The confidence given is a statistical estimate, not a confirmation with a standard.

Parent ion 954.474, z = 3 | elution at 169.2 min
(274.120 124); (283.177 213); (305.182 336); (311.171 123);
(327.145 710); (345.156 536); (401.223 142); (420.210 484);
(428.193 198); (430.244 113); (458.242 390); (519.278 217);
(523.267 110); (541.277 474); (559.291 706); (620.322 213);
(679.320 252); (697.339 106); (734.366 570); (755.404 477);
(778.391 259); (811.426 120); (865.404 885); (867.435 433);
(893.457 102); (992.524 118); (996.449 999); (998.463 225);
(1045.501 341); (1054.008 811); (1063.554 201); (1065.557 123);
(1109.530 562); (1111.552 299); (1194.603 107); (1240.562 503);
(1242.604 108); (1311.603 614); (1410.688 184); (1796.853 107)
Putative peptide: ASWITPVPGGVGPMTVAMLMMNTVDSAK [firm]
Formula: C125H205N31O37S4; Explained intensity: 79%; Bonds covered: 16 of 27; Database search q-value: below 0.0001; Protein's organism: Nematostella vectensis; Precursor neutral mass: 2860.400 Da
Identified fragments: 274.120 internal SW, 305.182 y3, 311.171 internal VPGG, 327.145 b3-H2O, 345.156 b3, 420.210 y4, 430.244 a4, 458.242 b4, 519.278 y5, 541.277 b5-H2O, 559.291 b5, 620.322 y6, 697.339 y13-NH3²⁺, 734.366 y7, 755.404 b7, 865.404 y8, 996.449 y9, 1045.501 y21-NH3²⁺, 1054.008 y21²⁺, 1065.557 b11, 1109.530 y10, 1240.562 y11, 1311.603 y12, 1410.688 y13, 1796.853 y17

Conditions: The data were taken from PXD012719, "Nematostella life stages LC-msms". Taxonomy: Nematostella vectensis. Digestion: trypsin. The spectra come from Q Exactive, and fragmentation was by HCD.